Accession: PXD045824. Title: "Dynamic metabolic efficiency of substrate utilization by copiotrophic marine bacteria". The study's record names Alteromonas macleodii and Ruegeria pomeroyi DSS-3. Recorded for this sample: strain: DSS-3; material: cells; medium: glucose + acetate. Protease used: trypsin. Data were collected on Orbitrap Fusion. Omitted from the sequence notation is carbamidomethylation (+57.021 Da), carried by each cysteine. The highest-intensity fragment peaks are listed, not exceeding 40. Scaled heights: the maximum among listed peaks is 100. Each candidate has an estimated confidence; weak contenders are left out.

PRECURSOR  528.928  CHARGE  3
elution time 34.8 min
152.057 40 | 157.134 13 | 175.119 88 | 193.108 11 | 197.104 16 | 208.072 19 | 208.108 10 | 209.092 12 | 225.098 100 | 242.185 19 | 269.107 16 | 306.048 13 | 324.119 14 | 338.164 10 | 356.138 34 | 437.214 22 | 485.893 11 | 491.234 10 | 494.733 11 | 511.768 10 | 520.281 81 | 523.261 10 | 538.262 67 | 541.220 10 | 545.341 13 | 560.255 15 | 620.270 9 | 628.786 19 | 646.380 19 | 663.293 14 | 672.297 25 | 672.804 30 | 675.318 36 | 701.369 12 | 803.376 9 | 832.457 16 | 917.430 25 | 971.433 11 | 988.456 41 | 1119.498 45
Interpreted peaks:
- 175.12: y1
- 197.10: int(SH-CO)
- 225.10: int(SH)
- 242.19: b2
- 269.11: int(HM)
- 338.16: y5++
- 356.14: int(SHM)
- 437.21: y3
- 491.23: y12+++
- 494.73: y8++
- 538.26: y4
- 560.26: y9++
- 620.27: y10-NH3++
- 628.79: y10++
- 663.29: y11-H2O++
- 672.30: y11++
- 672.80: y11++ isotope
- 675.32: y5
- 803.38: y6
- 917.43: y7
- 971.43: y8-NH3
- 988.46: y8
- 1119.50: y9
Peptide candidates: {"LKSHMANQHTFDR": 0.50, "IKSHMANQHTFDR": 0.50}